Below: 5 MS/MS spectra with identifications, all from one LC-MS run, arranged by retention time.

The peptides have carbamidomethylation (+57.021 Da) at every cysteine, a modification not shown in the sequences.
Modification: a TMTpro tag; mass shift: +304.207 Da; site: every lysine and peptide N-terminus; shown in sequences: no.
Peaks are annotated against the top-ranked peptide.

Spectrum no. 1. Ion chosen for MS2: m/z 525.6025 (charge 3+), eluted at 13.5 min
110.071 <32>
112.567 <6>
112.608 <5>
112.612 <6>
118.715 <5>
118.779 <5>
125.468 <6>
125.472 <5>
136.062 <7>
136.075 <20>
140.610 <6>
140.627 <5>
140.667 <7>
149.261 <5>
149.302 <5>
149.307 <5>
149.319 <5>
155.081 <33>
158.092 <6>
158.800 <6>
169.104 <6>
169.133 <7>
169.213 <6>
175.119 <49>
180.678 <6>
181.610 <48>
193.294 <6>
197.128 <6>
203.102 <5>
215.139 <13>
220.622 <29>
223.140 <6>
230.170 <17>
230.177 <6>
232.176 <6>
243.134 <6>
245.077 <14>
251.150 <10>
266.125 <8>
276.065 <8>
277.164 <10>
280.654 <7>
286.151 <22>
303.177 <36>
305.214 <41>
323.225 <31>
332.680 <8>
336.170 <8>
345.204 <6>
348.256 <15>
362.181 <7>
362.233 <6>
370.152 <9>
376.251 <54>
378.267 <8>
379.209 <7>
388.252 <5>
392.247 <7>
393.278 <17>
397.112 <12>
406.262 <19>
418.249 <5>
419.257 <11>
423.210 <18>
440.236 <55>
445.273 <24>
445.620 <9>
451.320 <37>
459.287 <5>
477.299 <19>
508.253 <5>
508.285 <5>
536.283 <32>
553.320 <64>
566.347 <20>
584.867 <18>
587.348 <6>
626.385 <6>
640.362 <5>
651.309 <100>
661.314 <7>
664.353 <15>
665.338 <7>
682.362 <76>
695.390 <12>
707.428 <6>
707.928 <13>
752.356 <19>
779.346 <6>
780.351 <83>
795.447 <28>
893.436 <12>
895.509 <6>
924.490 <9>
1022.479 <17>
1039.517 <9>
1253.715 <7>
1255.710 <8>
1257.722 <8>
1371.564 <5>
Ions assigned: 175.119 y(1) +R | 303.177 y(2) +Q | 440.236 y(3) +H | 220.622 y(3)^2 | 553.320 y(4) +L | 277.164 y(4)^2 | 682.362 y(5) +E | 795.447 y(6) +L | 924.490 y(7) +E | 1039.517 y(8) +D | 376.251 b(1) +A | 536.283 b(2) +C | 651.309 b(3) +D | 780.351 b(4) +E | 893.436 b(5) +L | 1022.479 b(6) +E | 158.092 y(1)-17 | 286.151 y(2)-17 | 423.210 y(3)-17 | 664.353 y(5)-18 | 665.338 y(5)-17 | 332.680 y(5)-18^2 | 348.256 a(1) | 508.285 a(2) | 752.356 a(4) | 215.139 int EL-28 | 243.134 int EL | 245.077 int DE | 251.150 int LH | 266.125 int HQ | 276.065 int CD | 379.209 int LHQ | 508.253 int ELHQ | 110.071 H immonium | 305.214 intact tag
Rank 1: ACDELELHQR (prob. 0.99)
Chemical formula: C59[13C]7H108N18[15N]2O22S
Bond coverage: 9 of 9
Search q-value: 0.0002
From protein: Zinc finger MYND domain-containing protein 11 (ZMYND11, Q15326)
Organism: Homo sapiens

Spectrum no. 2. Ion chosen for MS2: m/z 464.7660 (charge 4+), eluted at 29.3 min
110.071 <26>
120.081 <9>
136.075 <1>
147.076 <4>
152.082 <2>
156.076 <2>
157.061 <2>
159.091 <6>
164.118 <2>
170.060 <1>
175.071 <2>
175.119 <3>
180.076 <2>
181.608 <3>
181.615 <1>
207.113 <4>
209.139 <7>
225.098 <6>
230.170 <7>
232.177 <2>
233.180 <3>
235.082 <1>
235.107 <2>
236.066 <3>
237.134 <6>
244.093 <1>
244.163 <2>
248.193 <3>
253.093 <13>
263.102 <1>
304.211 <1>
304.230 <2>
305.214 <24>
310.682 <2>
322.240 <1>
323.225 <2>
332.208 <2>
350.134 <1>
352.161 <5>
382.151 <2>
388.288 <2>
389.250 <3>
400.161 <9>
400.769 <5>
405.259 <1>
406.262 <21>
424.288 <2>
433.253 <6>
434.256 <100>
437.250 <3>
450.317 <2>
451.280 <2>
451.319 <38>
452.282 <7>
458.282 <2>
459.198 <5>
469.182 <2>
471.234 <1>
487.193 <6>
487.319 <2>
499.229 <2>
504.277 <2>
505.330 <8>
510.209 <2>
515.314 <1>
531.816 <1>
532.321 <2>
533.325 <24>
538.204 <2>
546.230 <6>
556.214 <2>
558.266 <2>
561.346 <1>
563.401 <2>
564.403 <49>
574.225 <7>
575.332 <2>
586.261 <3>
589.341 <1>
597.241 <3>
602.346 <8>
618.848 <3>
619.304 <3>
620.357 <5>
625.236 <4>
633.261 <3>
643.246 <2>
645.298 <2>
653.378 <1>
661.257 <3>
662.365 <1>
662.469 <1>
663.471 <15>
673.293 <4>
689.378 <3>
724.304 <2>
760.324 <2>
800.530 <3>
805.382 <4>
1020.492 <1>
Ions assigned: 451.319 y(1) +K | 564.403 y(2) +I | 663.471 y(3) +V | 800.530 y(4) +H | 400.769 y(4)^2 | 458.282 y(5)^2 +D | 531.816 y(6)^2 +F | 575.332 y(7)^2 +S | 618.848 y(8)^2 +S | 662.365 y(9)^2 +S | 434.256 b(1) +E | 533.325 b(2) +V | 620.357 b(3) +S | 515.314 b(2)-18 | 602.346 b(3)-18 | 689.378 b(4)-18 | 406.262 a(1) | 505.330 a(2) | 147.076 int SS-28 | 157.061 int SS-18 | 175.071 int SS | 207.113 int SF-28 | 209.139 int HV-28 | 225.098 int DH-28 | 235.107 int SF | 237.134 int HV | 253.093 int DH | 263.102 int FD | 350.134 int SFD | 352.161 int DHV | 400.161 int FDH | 487.193 int SFDH | 499.229 int FDHV | 110.071 H immonium | 120.081 F immonium | 305.214 intact tag | 532.321 y(6)^2 M+1
Rank 1: EVSSSFDHVIK (prob. 0.99)
Chemical formula: C71[13C]14H136N16[15N]4O25
Bond coverage: 10 of 10
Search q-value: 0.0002
From protein: Mitochondrial carrier homolog 2 (MTCH2, Q9Y6C9)
Organism: Homo sapiens
Apparently also in the isolation window: FHWDDTIR, 3+, precursor 465.24. Ions: 175.119 y(1) | 389.250 y(3) | 504.277 y(4) | 589.341 b(2) | 619.304 y(5) | 805.382 y(6)

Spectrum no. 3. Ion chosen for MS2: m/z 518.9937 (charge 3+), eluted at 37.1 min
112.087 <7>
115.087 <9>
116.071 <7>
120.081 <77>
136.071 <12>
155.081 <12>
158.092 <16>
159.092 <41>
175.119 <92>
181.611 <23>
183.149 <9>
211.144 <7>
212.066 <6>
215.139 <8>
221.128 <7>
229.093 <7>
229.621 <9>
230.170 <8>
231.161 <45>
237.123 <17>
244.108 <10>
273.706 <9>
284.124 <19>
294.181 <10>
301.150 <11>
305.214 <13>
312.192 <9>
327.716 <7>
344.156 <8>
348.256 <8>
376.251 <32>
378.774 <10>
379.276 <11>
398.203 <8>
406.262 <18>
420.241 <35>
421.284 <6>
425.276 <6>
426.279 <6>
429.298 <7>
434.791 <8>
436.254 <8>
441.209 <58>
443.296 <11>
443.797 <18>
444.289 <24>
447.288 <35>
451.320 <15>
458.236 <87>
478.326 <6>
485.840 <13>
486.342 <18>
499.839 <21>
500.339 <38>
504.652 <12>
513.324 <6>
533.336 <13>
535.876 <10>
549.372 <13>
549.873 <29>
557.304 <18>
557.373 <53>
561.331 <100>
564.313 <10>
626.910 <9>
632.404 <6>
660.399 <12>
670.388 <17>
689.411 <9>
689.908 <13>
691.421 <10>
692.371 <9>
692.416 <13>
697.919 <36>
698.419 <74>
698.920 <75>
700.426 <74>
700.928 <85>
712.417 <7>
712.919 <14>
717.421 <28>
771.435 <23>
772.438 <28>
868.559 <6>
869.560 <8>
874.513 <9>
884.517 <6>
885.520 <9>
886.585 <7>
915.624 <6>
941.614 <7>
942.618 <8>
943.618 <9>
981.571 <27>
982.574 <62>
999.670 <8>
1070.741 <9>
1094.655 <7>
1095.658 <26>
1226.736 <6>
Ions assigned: 175.119 y(1) +R | 458.236 y(4) +PGE | 229.621 y(4)^2 | 557.304 y(5) +V | 670.388 y(6) +L | 771.435 y(7) +T | 884.517 y(8) +L | 981.571 y(9) +P | 1094.655 y(10) +L | 231.161 b(1)^2 +R | 443.296 b(5)^2 | 499.839 b(6)^2 +L | 549.372 b(7)^2 +V | 158.092 y(1)-17 | 344.156 y(3)-17 | 441.209 y(4)-17 | 557.373 b(2)-17 | 327.716 b(3)-17^2 | 868.559 b(5)-17 | 284.124 int PGE | 294.181 int PLT-18 | 312.192 int PLT | 425.276 int LPLT | 112.087 R-17 immonium | 305.214 intact tag
Rank 1: RLPLTLVPGER (prob. 0.99)
Chemical formula: C64[13C]7H124N18[15N]2O18
Bond coverage: 8 of 10
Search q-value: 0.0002
From protein: N-alpha-acetyltransferase 16, NatA auxiliary subunit (NAA16, Q6N069)
Organism: Homo sapiens

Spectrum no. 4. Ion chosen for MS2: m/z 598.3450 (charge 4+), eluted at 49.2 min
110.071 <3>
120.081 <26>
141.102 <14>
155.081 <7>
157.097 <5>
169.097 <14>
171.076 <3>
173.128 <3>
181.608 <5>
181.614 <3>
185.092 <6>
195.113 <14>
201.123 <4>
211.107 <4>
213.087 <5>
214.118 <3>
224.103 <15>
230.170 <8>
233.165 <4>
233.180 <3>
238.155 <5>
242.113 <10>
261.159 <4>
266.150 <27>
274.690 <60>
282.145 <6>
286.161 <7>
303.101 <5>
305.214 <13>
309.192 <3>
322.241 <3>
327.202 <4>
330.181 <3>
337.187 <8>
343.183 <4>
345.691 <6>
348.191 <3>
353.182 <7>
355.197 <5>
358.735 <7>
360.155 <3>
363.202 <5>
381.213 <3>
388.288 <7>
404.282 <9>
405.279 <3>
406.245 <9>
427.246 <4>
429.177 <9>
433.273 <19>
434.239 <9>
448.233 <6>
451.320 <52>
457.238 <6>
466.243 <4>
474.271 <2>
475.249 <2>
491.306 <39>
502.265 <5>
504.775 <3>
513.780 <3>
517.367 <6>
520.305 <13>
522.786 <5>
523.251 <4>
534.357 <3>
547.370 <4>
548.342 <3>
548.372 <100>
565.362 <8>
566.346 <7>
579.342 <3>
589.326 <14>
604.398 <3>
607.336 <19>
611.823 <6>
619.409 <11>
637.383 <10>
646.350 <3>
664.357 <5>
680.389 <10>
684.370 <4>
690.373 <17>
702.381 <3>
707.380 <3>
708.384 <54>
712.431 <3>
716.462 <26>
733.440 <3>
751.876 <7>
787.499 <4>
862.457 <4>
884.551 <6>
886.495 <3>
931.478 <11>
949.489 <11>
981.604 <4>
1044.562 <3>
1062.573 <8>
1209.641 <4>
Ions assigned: 451.320 y(1) +K | 548.372 y(2) +P | 274.690 y(2)^2 | 619.409 y(3) +A | 716.462 y(4) +P | 358.735 y(4)^2 | 787.499 y(5) +A | 884.551 y(6) +P | 981.604 y(7) +P | 491.306 y(7)^2 | 433.273 b(1) +Q | 520.305 b(2) +S | 607.336 b(3) +S | 708.384 b(4) +T | 862.457 b(6) +PG | 949.489 b(7) +S | 1062.573 b(8) +L | 1209.641 b(9) +F | 712.431 y(11)-18^2 | 589.326 b(3)-18 | 690.373 b(4)-18 | 931.478 b(7)-18 | 1044.562 b(8)-18 | 405.279 a(1) | 579.342 a(3) | 680.389 a(4) | 141.102 int PA-28 | 155.081 int PG | 157.097 int SP-28 | 169.097 int PA | 173.128 int SL-28 | 185.092 int SP | 195.113 int PP | 201.123 int SL | 224.103 int PGS-18 | 233.165 int LF-28 | 242.113 int PGS | 261.159 int LF | 266.150 int PPA | 282.145 int SPP | 330.181 int SLF-18 | 337.187 int PAPA | 348.191 int SLF | 353.182 int SPPA | 355.197 int PGSL | 363.202 int PPAP | 434.239 int PPAPA | 502.265 int PGSLF | 120.081 F immonium | 305.214 intact tag
Rank 1: QSSTPGSLFLSPPAPAPK (prob. 0.99)
Chemical formula: C97[13C]14H178N22[15N]4O31
Bond coverage: 15 of 17
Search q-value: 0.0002
From protein: Serine/threonine-protein kinase WNK1 (WNK1, Q9H4A3)
Organism: Homo sapiens

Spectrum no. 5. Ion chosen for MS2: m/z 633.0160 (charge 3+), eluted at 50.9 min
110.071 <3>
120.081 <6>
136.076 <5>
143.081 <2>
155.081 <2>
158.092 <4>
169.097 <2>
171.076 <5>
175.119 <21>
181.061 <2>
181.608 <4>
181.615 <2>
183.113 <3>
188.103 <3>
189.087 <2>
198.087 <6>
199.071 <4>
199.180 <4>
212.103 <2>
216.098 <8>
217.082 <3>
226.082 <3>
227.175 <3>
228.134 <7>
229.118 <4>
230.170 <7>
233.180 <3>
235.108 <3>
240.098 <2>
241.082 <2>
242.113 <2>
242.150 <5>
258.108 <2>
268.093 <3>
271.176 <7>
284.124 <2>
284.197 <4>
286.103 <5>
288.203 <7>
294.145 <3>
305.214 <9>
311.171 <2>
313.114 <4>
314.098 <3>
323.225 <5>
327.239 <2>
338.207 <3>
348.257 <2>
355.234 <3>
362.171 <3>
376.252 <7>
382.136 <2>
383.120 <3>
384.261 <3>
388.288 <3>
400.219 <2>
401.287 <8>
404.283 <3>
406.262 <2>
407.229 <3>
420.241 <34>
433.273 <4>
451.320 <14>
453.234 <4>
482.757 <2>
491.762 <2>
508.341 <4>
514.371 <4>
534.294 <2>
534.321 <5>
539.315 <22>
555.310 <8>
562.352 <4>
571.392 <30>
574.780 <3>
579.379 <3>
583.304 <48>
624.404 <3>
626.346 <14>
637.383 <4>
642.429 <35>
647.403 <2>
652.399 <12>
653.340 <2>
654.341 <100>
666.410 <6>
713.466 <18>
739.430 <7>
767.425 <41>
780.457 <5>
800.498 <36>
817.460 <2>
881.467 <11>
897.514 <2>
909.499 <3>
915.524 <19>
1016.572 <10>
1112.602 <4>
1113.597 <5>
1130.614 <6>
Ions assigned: 175.119 y(1) +R | 288.203 y(2) +I | 401.287 y(3) +L | 514.371 y(4) +L | 571.392 y(5) +G | 642.429 y(6) +A | 713.466 y(7) +A | 800.498 y(8) +S | 915.524 y(9) +D | 1016.572 y(10) +T | 1130.614 y(11) +N | 420.241 b(1) +D | 583.304 b(2) +Y | 654.341 b(3) +A | 767.425 b(4) +L | 881.467 b(5) +N | 158.092 y(1)-17 | 271.176 y(2)-17 | 384.261 y(3)-17 | 897.514 y(9)-18 | 1112.602 y(11)-18 | 1113.597 y(11)-17 | 555.310 a(2) | 626.346 a(3) | 739.430 a(4) | 143.081 int AA | 188.103 int NT-28 | 189.087 int TD-28 | 198.087 int NT-18 | 199.071 int TD-18 | 199.180 int LL-28 | 216.098 int NT | 217.082 int TD | 227.175 int LL | 228.134 int LN | 235.108 int YA | 242.150 int AGL | 284.197 int GLL | 355.234 int AGLL | 400.219 int ALNT | 136.076 Y immonium | 305.214 intact tag
Rank 1: DYALNTDSAAGLLIR (prob. 0.99)
Chemical formula: C77[13C]7H138N20[15N]2O27
Bond coverage: 14 of 14
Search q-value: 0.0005
From protein: Ral GTPase-activating protein subunit beta (RALGAPB, Q86X10)
Organism: Homo sapiens

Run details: Species of origin: Homo sapiens. Urea lysis, reduction and alkylation, chloroform-methanol precipitation, LysC/trypsin digestion, TMT labelling, basic pH reversed-phase fractionation (96 concatenated to 24, 12 analysed), LC-MS/MS on Orbitrap Eclipse. Conditions of this sample: material: Merkel cell carcinoma cells. Protease for the digest: trypsin. The instrument was Orbitrap Eclipse, and the fragmentation method was HCD.